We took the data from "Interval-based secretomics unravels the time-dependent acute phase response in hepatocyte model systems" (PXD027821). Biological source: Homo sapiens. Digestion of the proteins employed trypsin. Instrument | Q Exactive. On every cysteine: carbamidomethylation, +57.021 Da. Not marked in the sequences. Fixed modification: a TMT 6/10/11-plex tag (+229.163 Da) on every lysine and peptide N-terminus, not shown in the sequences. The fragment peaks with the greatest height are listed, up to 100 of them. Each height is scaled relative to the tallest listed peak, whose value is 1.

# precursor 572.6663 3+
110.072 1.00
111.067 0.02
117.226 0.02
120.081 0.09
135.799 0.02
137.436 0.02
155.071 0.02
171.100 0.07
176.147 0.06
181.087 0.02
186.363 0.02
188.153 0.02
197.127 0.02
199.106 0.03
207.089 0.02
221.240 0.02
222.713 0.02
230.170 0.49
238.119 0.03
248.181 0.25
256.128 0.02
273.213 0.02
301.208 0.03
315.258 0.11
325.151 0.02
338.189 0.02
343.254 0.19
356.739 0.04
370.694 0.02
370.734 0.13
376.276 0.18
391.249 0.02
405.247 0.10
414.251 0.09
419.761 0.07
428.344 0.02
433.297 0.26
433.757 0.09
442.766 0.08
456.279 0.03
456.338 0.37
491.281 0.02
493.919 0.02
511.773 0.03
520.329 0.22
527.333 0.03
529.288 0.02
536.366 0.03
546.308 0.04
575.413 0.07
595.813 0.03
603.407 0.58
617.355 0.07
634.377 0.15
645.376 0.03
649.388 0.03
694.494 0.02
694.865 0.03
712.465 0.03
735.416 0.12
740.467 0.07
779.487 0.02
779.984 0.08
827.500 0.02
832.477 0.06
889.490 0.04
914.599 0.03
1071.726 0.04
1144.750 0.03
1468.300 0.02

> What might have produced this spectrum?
{"IIFHSGPTNSGK": "99%"}

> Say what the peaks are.
110.072  imm(H)
120.081  imm(F)
199.106  internal PT
230.170  tag ion
238.119  internal GPT-H2O
256.128  internal GPT
315.258  a1
343.254  b1
370.734  b4++
376.276  y1
405.247  b5-H2O++
414.251  b5++
428.344  a2
433.297  y2
433.757  b6-H2O++
442.766  b6++
456.338  b2
491.281  b7++
520.329  y3
575.413  a3
603.407  b3
617.355  y4-NH3
634.377  y4
735.416  y5
740.467  b4
827.500  b5
832.477  y6
889.490  y7

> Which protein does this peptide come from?
ATP-dependent RNA helicase SUPV3L1, mitochondrial (SUPV3L1, Q8IYB8), residues 202 to 213.

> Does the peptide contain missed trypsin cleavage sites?
No.

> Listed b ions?
b1, b2, b3, b4, b5, b6 and b7.